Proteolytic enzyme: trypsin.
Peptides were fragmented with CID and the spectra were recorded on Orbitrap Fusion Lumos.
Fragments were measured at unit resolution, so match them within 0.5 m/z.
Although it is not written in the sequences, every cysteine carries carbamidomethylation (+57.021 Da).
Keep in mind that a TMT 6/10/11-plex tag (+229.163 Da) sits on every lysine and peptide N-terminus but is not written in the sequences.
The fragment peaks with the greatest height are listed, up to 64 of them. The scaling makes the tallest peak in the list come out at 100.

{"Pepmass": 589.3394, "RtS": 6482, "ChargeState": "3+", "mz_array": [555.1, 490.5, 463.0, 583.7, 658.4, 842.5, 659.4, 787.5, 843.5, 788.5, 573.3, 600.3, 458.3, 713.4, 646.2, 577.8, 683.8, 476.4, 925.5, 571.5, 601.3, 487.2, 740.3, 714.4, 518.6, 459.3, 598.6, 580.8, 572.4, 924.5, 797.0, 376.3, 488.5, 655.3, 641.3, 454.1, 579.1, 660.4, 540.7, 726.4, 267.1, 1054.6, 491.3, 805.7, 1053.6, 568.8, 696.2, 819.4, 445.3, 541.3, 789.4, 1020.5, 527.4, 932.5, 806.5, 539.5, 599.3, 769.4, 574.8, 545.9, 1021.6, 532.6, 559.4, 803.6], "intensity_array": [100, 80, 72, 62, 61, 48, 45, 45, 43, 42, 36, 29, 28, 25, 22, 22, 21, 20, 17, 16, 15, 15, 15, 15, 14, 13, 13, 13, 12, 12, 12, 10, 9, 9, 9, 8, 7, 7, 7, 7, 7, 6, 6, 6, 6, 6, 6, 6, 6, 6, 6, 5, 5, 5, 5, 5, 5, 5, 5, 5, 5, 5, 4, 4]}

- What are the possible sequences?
  EQILEHESLGLLR (confidence 99%)

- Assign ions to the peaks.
    555.1 b7++
  490.5 b6++
  463.0 y8++
  658.4 y6
  842.5 b5
  787.5 y7
  600.3 b3
  458.3 y4
  713.4 b4
  683.8 b10++
  571.5 y5
  601.3 b3 isotope
  487.2 b2
  740.3 b11++
  714.4 b4 isotope
  598.6 b8++
  924.5 y8
  655.3 b9++
  1053.6 y9
  527.4 y9++
  769.4 y7-H2O
  574.8 y10-H2O++
  545.9 b7-H2O++

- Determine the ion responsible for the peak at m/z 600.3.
  You are looking at b3 at m/z 600.3, which corresponds to the first 3 residues (EQI), charge 1+.

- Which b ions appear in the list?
  b2, b3, b4, b5, b6, b7, b8, b9, b10 and b11.

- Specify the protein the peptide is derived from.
  Serine/threonine-protein kinase ATR (ATR, Q13535), residues 1704 to 1716.

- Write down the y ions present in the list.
  y4, y5, y6, y7, y8 and y9.